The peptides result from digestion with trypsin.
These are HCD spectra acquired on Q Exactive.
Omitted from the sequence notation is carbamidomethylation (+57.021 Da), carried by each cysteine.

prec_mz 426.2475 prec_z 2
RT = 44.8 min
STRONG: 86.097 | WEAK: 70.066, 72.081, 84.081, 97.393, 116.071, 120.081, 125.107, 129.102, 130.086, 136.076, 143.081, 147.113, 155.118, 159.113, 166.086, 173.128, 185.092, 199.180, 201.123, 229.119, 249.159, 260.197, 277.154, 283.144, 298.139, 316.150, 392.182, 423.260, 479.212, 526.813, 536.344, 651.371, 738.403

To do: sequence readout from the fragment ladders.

With m/z 426.2475 and charge 2+, the precursor has a neutral mass of 850.480 Da.

The y ions, taken from the C-terminus, build up from water plus a proton (19.018):
y1 147.113: +128.095 = K
y2 260.197: +113.084 = L/I
y4 536.344: +276.147 = a gap that could be L/I + Y
y5 651.371: +115.027 = D
y6 738.403: +87.032 = S
Remainder from the last y ion to MH+: 113.08 = L/I

From the N-terminus, the b series, with one proton (1.007) as its origin:
b2 201.123: +200.116 = a gap that could be L/I + S, or T + V
b3 316.150: +115.027 = D
b4 479.212: +163.062 = Y
From the end of the b ladder to the whole peptide (MH+, less water): 354.27 = a gap, not read here

Given the precursor mass, the b ion at 479.212 and the y ion at 260.197 break bonds that are 113.09 apart: L/I

The peptide matched here is ISDYILK; its mass is calculated as 850.480 Da. Note that the steps do not separate L from I.

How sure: firm
Peak labels: Imm-K-NH3 at 84.08, Imm-L/I at 86.10, y(1)-H2O at 129.10, y(1)-NH3 at 130.09, Imm-Y at 136.08, y(1) at 147.11, a(2) at 173.13, b(2) at 201.12, YI-CO internal at 249.16, y(2) at 260.20, YI internal at 277.15, b(3)-H2O at 298.14, b(3) at 316.15, DYI internal at 392.18, b(4) at 479.21, y(4) at 536.34, y(5) at 651.37, y(6) at 738.40